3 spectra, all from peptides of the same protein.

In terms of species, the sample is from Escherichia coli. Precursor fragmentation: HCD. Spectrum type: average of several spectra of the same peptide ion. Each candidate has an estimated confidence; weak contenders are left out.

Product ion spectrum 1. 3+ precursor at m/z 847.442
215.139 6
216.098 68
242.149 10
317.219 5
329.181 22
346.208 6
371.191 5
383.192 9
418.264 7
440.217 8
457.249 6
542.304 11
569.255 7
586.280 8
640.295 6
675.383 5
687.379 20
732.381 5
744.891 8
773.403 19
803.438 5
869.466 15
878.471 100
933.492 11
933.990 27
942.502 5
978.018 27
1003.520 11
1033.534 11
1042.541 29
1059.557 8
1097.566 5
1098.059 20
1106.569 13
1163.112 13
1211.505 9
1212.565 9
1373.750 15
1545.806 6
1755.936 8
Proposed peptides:
#1 TNLQEAQPLGNGKK[+58.0055]AEQWATGLK [99%]
Peak annotations:
215.139 6 unassigned
216.098 68 b(2)
242.149 10 int LQ
317.219 5 y(3)
329.181 22 b(3)
346.208 6 unassigned
371.191 5 int LQE
383.192 9 unassigned
418.264 7 y(4)
440.217 8 b(4)-NH3
457.249 6 unassigned
542.304 11 unassigned
569.255 7 b(5)-NH3
586.280 8 b(5)
640.295 6 b(6)-NH3
675.383 5 y(6)
687.379 20 unassigned
732.381 5 unassigned
744.891 8 y(13)++
773.403 19 y(14)++
803.438 5 y(7)
869.466 15 unassigned
878.471 100 y(16)++
933.492 11 unassigned
933.990 27 y(17)-NH3++
942.502 5 y(17)++
978.018 27 y(18)++
1003.520 11 y(9)
1033.534 11 y(19)-H2O++
1042.541 29 y(19)++
1059.557 8 unassigned
1097.566 5 y(20)-H2O++
1098.059 20 y(20)-NH3++
1106.569 13 y(20)++
1163.112 13 y(21)++
1211.505 9 unassigned
1212.565 9 unassigned
1373.750 15 unassigned
1545.806 6 y(14)
1755.936 8 y(16)

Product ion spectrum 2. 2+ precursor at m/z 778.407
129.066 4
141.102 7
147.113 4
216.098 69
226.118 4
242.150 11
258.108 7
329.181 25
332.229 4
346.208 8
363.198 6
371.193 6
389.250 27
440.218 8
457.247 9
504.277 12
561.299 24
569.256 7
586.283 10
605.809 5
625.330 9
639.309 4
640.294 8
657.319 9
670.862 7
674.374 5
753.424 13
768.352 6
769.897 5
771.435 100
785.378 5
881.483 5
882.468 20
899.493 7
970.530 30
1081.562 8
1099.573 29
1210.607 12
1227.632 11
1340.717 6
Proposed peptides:
#1 TNLQEAQPLGNGK[+58.0055]K [99%]
Peak annotations:
129.066 4 unassigned
141.102 7 unassigned
147.113 4 y(1)
216.098 69 b(2)
226.118 4 int QP
242.150 11 int LQ
258.108 7 int QE
329.181 25 b(3)
332.229 4 unassigned
346.208 8 unassigned
363.198 6 unassigned
371.193 6 int LQE
389.250 27 unassigned
440.218 8 b(4)-NH3
457.247 9 unassigned
504.277 12 y(4)
561.299 24 y(5)
569.256 7 b(5)-NH3
586.283 10 b(5)
605.809 5 y(11)-NH3++
625.330 9 int PLGNGK[+58.0055]
639.309 4 b(6)-H2O
640.294 8 b(6)-NH3
657.319 9 b(6)
670.862 7 y(12)++
674.374 5 unassigned
753.424 13 unassigned
768.352 6 b(7)-NH3
769.897 5 parent-NH3++
771.435 100 y(7)
785.378 5 b(7)
881.483 5 unassigned
882.468 20 y(8)-NH3
899.493 7 y(8)
970.530 30 y(9)
1081.562 8 y(10)-H2O
1099.573 29 y(10)
1210.607 12 y(11)-NH3
1227.632 11 y(11)
1340.717 6 y(12)

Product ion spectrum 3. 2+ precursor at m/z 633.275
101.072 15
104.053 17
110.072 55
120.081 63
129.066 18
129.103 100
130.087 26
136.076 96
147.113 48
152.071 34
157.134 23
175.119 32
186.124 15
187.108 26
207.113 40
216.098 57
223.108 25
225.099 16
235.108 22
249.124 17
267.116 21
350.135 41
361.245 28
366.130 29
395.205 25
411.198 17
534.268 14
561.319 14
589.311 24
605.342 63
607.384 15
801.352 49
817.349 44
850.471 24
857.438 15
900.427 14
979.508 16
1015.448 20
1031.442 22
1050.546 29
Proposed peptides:
#1 YAD[+15.9949]VGSFDYGR [99%]
Peak annotations:
101.072 15 unassigned
104.053 17 unassigned
110.072 55 unassigned
120.081 63 Imm-F
129.066 18 unassigned
129.103 100 unassigned
130.087 26 unassigned
136.076 96 Imm-Y
147.113 48 unassigned
152.071 34 unassigned
157.134 23 unassigned
175.119 32 y(1)
186.124 15 unassigned
187.108 26 unassigned
207.113 40 a(2)
216.098 57 unassigned
223.108 25 unassigned
225.099 16 unassigned
235.108 22 b(2)
249.124 17 unassigned
267.116 21 unassigned
350.135 41 int SFD
361.245 28 unassigned
366.130 29 b(3)
395.205 25 y(3)
411.198 17 unassigned
534.268 14 unassigned
561.319 14 unassigned
589.311 24 unassigned
605.342 63 unassigned
607.384 15 unassigned
801.352 49 y(7)
817.349 44 unassigned
850.471 24 unassigned
857.438 15 unassigned
900.427 14 y(8)
979.508 16 unassigned
1015.448 20 unassigned
1031.442 22 y(9)
1050.546 29 unassigned

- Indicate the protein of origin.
  Outer membrane porin F (ompF, P02931).

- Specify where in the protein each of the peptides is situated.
  YADVGSFDYGR (112-122), TNLQEAQPLGNGKK (219-232), TNLQEAQPLGNGKKAEQWATGLK (219-241).

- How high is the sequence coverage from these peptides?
  They cover 34 of 362 residues (9%).